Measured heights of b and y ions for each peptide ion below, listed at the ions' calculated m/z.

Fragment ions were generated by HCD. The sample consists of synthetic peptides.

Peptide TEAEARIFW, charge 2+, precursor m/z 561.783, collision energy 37
(205.0972) 17.72 "y1"
(231.0975) 57.52 "b2"
(302.1347) 7.33 "b3"
(329.6614) 2.41 "b6++"
(352.1656) 10.61 "y2"
(386.2034) 1.12 "b7++"
(431.1772) 1.53 "b4"
(459.7376) 0.29 "b8++"
(465.2496) 0.43 "y3"
(502.2144) 0.51 "b5"
(511.2587) 0.34 "y8++"
(621.3508) 6.67 "y4"
(658.3155) 16.13 "b6"
(692.3879) 48.56 "y5"
(771.3995) 6.29 "b7"
(821.4304) 29.66 "y6"
(892.4676) 100.00 "y7"
(918.4680) 4.05 "b8"
(1021.5101) 8.07 "y8"

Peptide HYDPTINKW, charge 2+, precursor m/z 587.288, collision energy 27
(205.0972) 21.86 "y1"
(301.1295) 84.91 "b2"
(307.6321) 2.86 "b5++"
(333.1921) 40.16 "y2"
(379.7134) 2.19 "y6++"
(416.1565) 100.00 "b3"
(447.2350) 29.32 "y3"
(485.2431) 6.63 "b8++"
(513.2092) 2.59 "b4"
(560.3191) 5.17 "y4"
(614.2569) 45.46 "b5"
(661.3668) 3.23 "y5"
(727.3409) 80.13 "b6"
(758.4196) 76.71 "y6"
(841.3839) 73.39 "b7"
(873.4465) 39.11 "y7"
(969.4789) 23.28 "b8"
(1036.5098) 24.26 "y8"

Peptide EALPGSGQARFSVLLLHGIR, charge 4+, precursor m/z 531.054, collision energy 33
(175.1190) 11.88 "y1"
(201.0870) 47.17 "b2"
(241.6453) 23.93 "y4++"
(288.2030) 1.08 "y2"
(298.1874) 8.89 "y5++"
(314.1711) 4.57 "b3"
(345.2245) 23.44 "y3"
(354.7294) 6.91 "y6++"
(411.2714) 7.49 "y7++"
(482.2834) 52.44 "y4"
(551.9897) 10.85 "y15+++"
(570.9969) 23.65 "y16+++"
(595.3674) 43.02 "y5"
(603.3478) 100.00 "y17+++"
(641.0425) 1.08 "y18+++"
(655.9064) 1.72 "y11++"
(691.4250) 5.84 "y12++"
(708.4515) 25.27 "y6"
(755.4543) 1.40 "y13++"
(783.9650) 10.69 "y14++"
(821.5356) 12.07 "y7"
(827.4810) 25.42 "y15++"
(855.9918) 73.34 "y16++"
(904.5181) 5.27 "y17++"
(1154.7045) 1.18 "y10"

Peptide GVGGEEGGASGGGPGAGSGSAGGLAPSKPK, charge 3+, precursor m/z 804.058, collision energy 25
(147.1128) 1.12 "y1"
(157.0972) 23.00 "b2"
(214.1186) 9.23 "b3"
(244.1656) 28.98 "y2"
(271.1401) 12.01 "b4"
(278.6763) 3.93 "y5++"
(314.1949) 4.50 "y6++"
(370.7369) 0.85 "y7++"
(372.2605) 3.96 "y3"
(399.2476) 3.73 "y8++"
(400.1827) 25.34 "b5"
(427.7584) 9.21 "y9++"
(459.2926) 2.55 "y4"
(463.2769) 8.95 "y10++"
(506.7929) 5.37 "y11++"
(529.2253) 26.20 "b6"
(535.3036) 10.05 "y12++"
(556.3453) 55.47 "y5"
(578.8196) 7.65 "y13++"
(586.2467) 10.55 "b7"
(607.3304) 18.16 "y14++"
(627.3824) 25.46 "y6"
(642.8489) 4.88 "y15++"
(643.2682) 6.47 "b8"
(714.3053) 18.80 "b9"
(719.8860) 25.12 "y17++"
(748.3968) 15.00 "y18++"
(776.9075) 21.33 "y19++"
(797.4880) 12.24 "y8"
(801.3373) 12.23 "b10"
(805.4183) 61.08 "y20++"
(848.9343) 80.37 "y21++"
(854.5094) 35.11 "y9"
(858.3588) 3.55 "b11"
(884.4528) 24.30 "y22++"
(912.9636) 40.94 "y23++"
(915.3802) 4.52 "b12"
(925.5466) 10.02 "y10"
(941.4743) 100.00 "y24++"
(972.4017) 7.92 "b13"
(1005.9956) 55.66 "y25++"
(1012.5786) 6.09 "y11"
(1069.6000) 7.68 "y12"
(1070.5168) 11.86 "y26++"
(1099.0276) 6.82 "y27++"
(1126.4760) 2.95 "b15"
(1127.5383) 38.04 "y28++"
(1156.6321) 4.13 "y13"
(1197.5131) 4.80 "b16"
(1213.6536) 13.71 "y14"
(1254.5345) 1.63 "b17"
(1284.6907) 1.31 "y15"
(1341.5665) 1.32 "b18"
(1398.5880) 1.30 "b19"
(1438.7649) 1.72 "y17"
(1485.6200) 0.96 "b20"
(1556.6572) 1.28 "b21"
(1783.7842) 0.84 "b24"

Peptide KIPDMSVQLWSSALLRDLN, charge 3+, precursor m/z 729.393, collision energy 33
(133.0608) 89.94 "y1"
(242.1863) 40.84 "b2"
(246.1448) 5.74 "y2"
(336.6729) 1.91 "b6++"
(339.2391) 1.68 "b3"
(361.1718) 2.97 "y3"
(372.2242) 8.86 "y6++"
(386.2071) 7.43 "b7++"
(407.7427) 1.55 "y7++"
(450.2364) 21.51 "b8++"
(454.2660) 8.42 "b4"
(506.7784) 18.26 "b9++"
(517.2729) 63.89 "y4"
(585.3065) 8.23 "b5"
(587.8144) 2.53 "y10++"
(599.8181) 15.41 "b10++"
(630.3569) 97.22 "y5"
(643.3341) 7.50 "b11++"
(672.3385) 15.88 "b6"
(686.8501) 1.74 "b12++"
(708.3857) 1.67 "y12++"
(722.3687) 1.45 "b13++"
(743.4410) 90.02 "y6"
(814.4781) 53.15 "y7"
(899.4655) 60.10 "b8"
(901.5101) 72.03 "y8"
(971.0168) 12.04 "b17++"
(972.9960) 2.17 "y17++"
(988.5422) 100.00 "y9"
(1012.5496) 68.69 "b9"
(1027.5588) 6.79 "b18++"
(1029.5381) 3.06 "y18++"
(1174.6215) 25.71 "y10"
(1198.6289) 5.91 "b10"
(1287.7056) 3.67 "y11"

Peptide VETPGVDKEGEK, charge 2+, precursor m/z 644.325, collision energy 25
(147.1128) 4.32 "y1"
(229.1183) 42.60 "b2"
(276.1554) 0.47 "y2"
(330.1660) 31.47 "b3"
(333.1768) 3.93 "y3"
(431.2193) 1.33 "y8++"
(462.2195) 1.24 "y4"
(479.7456) 65.48 "y9++"
(484.2402) 0.37 "b5"
(530.2695) 100.00 "y10++"
(571.2722) 0.47 "b11++"
(583.3086) 1.51 "b6"
(590.3144) 4.26 "y5"
(594.7908) 10.14 "y11++"
(698.3356) 1.17 "b7"
(705.3414) 5.69 "y6"
(804.4098) 1.88 "y7"
(826.4305) 0.44 "b8"
(861.4312) 5.35 "y8"
(955.4731) 1.94 "b9"
(958.4840) 54.64 "y9"
(1012.4946) 0.40 "b10"
(1059.5317) 13.21 "y10"
(1141.5371) 1.96 "b11"
(1188.5742) 1.06 "y11"

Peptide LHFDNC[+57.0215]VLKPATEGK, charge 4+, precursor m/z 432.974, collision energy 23
(147.1128) 2.10 "y1"
(204.1343) 11.91 "y2"
(217.6159) 1.80 "y4++"
(251.1503) 13.60 "b2"
(257.1264) 1.00 "b4++"
(281.8360) 3.36 "y8+++"
(301.6609) 6.56 "y6++"
(314.1479) 16.24 "b5++"
(314.8588) 1.42 "y9+++"
(333.1768) 5.94 "y3"
(365.7083) 13.45 "y7++"
(368.2024) 6.37 "y10+++"
(394.1632) 14.00 "b6++"
(406.2167) 1.11 "y11+++"
(422.2504) 55.76 "y8++"
(434.2245) 8.44 "y4"
(471.7846) 40.23 "y9++"
(493.5818) 1.16 "y13+++"
(505.2617) 3.76 "y5"
(513.2456) 9.59 "b4"
(551.7999) 9.25 "y10++"
(602.3144) 100.00 "y6"
(627.2885) 17.00 "b5"
(648.3319) 2.48 "b11++"
(730.4094) 5.51 "y7"
(787.3192) 20.72 "b6"
(843.4935) 1.80 "y8"
(886.3876) 2.02 "b7"
(999.4717) 1.92 "b8"

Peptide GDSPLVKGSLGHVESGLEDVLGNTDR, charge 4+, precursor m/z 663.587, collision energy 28
(173.0557) 0.89 "b2"
(175.1190) 4.51 "y1"
(253.1219) 0.78 "y4++"
(260.0877) 1.18 "b3"
(281.6326) 0.37 "y5++"
(290.1459) 1.69 "y2"
(338.1747) 13.57 "y6++"
(357.1405) 0.53 "b4"
(387.7089) 1.56 "y7++"
(391.1936) 3.81 "y3"
(445.2223) 0.38 "y8++"
(470.2245) 1.50 "b5"
(505.2365) 12.93 "y4"
(562.2579) 100.00 "y5"
(569.2930) 5.05 "b6"
(574.8066) 1.06 "b12++"
(588.3038) 1.79 "b18+++"
(624.3408) 1.29 "b13++"
(626.6462) 2.28 "b19+++"
(675.3420) 43.26 "y6"
(688.8621) 2.97 "b14++"
(697.3636) 0.54 "b21+++"
(716.3708) 0.42 "b22+++"
(732.3781) 2.36 "b15++"
(754.4094) 0.70 "b8"
(760.8888) 9.90 "b16++"
(774.4105) 2.73 "y7"
(817.4308) 15.98 "b17++"
(841.4414) 0.44 "b9"
(881.9521) 8.80 "b18++"
(889.4374) 3.15 "y8"
(939.4656) 58.98 "b19++"
(954.5255) 0.73 "b10"
(988.9998) 21.56 "b20++"
(1018.4800) 0.44 "y9"
(1045.5419) 0.38 "b21++"
(1148.6058) 0.64 "b12"
(1247.6743) 0.65 "b13"
(1376.7168) 0.57 "b14"

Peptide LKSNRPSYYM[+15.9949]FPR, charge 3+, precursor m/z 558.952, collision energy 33
(175.1190) 3.01 "y1"
(242.1863) 4.28 "b2"
(272.1717) 2.66 "y2"
(300.1848) 0.30 "b5++"
(329.2183) 0.51 "b3"
(365.1731) 0.85 "y5++"
(419.2401) 2.59 "y3"
(473.7589) 0.83 "b8++"
(538.7471) 0.95 "y8++"
(555.2905) 0.44 "b9++"
(566.2755) 2.44 "y4"
(599.3624) 0.30 "b5"
(616.7977) 0.91 "y9++"
(628.8082) 0.55 "b10++"
(673.8192) 5.28 "y10++"
(717.3351) 100.00 "y11++"
(729.3389) 2.09 "y5"
(781.3826) 22.63 "y12++"
(892.4022) 0.58 "y6"
(946.5105) 0.52 "b8"
(979.4342) 0.66 "y7"
(1076.4869) 3.40 "y8"
(1109.5739) 0.37 "b9"

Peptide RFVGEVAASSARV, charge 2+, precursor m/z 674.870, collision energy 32
(118.0863) 4.69 "y1"
(274.1874) 3.57 "y2"
(304.1768) 8.56 "b2"
(345.2245) 5.63 "y3"
(380.2110) 17.66 "b7++"
(403.2452) 7.67 "b3"
(415.7296) 12.34 "b8++"
(589.3093) 32.79 "b5"
(590.3256) 12.55 "y6"
(616.3307) 100.00 "b12++"
(661.3628) 24.58 "y7"
(688.3777) 19.73 "b6"
(759.4148) 23.36 "b7"
(760.4312) 37.08 "y8"
(830.4519) 30.57 "b8"
(889.4738) 7.65 "y9"
(917.4839) 20.72 "b9"
(946.4952) 29.10 "y10"
(1004.5160) 16.83 "b10"
(1045.5636) 25.81 "y11"
(1075.5531) 20.03 "b11"
(1192.6321) 37.89 "y12"